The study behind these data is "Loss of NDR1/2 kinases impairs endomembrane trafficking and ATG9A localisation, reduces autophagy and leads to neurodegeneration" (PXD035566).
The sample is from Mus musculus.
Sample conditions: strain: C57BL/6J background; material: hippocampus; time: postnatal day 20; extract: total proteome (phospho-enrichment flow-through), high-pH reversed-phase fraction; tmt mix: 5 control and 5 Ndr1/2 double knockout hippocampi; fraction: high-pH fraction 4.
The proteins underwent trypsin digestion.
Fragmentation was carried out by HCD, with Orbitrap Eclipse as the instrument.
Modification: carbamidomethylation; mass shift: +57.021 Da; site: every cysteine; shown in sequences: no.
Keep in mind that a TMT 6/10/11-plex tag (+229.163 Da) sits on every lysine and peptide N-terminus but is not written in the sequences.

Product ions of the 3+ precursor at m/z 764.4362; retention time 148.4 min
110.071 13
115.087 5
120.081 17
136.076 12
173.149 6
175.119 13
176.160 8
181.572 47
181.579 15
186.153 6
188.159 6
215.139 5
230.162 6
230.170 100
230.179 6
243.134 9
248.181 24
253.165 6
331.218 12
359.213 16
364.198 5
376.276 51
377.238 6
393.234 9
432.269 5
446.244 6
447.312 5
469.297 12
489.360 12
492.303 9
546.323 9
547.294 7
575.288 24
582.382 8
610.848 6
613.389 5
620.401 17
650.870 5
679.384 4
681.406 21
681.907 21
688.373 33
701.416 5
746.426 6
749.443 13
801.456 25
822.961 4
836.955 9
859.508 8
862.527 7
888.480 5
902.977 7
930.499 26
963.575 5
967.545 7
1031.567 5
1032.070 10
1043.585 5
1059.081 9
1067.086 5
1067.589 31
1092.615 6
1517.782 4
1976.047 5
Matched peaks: y1 = 376.276, y2 = 489.360, y3 = 620.401, y4 = 749.443, y5 = 862.527, y6 = 963.575, y7 = 1092.615, y9 2+ = 681.406, b1 = 359.213, b2 = 446.244, b3 = 575.288, b4 = 688.373, b5 = 801.456, b6 = 930.499, b7 = 1043.585, a1 = 331.218, a3 = 547.294, cleaved tag = 230.170, y9 2+ 13C = 681.907
Shortlist:
  ESELIELRETIEMLK (prob. 99%)
Chemical formula: C95[13C]8H177N21[15N]2O32S | Calculated monoisotopic mass: 2290.2860 Da | Mass error: +0.3 ppm | Bonds covered: 14 of 14 | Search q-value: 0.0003 | Taxon: Mus musculus | Neutral mass: 2290.287 Da